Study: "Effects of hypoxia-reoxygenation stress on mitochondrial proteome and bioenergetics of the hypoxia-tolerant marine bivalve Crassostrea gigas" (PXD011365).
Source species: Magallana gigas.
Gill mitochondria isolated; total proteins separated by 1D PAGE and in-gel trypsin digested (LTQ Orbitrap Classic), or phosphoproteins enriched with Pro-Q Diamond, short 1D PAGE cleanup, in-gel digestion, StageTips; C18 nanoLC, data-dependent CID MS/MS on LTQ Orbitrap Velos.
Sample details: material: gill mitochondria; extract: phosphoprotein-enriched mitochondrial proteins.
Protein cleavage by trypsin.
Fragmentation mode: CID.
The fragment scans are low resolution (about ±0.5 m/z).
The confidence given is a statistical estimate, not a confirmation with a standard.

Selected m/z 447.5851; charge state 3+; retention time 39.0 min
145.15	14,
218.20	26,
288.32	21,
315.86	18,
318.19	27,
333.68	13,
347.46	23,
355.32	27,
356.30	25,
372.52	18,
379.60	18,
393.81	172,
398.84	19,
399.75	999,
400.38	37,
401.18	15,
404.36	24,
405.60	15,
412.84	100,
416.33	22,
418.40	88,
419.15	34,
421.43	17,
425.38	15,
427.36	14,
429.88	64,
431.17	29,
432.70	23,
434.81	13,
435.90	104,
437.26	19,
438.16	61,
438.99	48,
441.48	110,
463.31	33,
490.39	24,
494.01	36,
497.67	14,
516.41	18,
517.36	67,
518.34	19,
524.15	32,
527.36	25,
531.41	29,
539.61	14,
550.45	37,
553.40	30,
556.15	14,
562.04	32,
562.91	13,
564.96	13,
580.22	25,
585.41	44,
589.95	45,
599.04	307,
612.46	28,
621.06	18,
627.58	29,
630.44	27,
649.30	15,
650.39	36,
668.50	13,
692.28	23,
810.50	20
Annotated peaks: 218.20 is y2 +AK | 418.40 is y4 +AE | 531.41 is y5 +L | 429.88 is y8(2+) +PET | 494.01 is y9(2+) +K | 550.45 is y10(2+) +I | 599.04 is y11(2+) +P | 399.75 is y11(3+) | 627.58 is y12(2+) +G | 580.22 is b6 | 810.50 is b8 +ET | 393.81 is y11-H2O(3+) | 412.84 is y12-H2O(3+) | 441.48 is precursor-H2O(3+)
Proposed peptides: {"SGPIKPETLAEAK": "very high"}
Mods: none; Molecular formula: C59H101N15O20; Matched intensity: 61%; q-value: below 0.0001; Measured neutral mass: 1339.733 Da; Residues the ladder does not order: E7-T8, A10-E11, A12-K13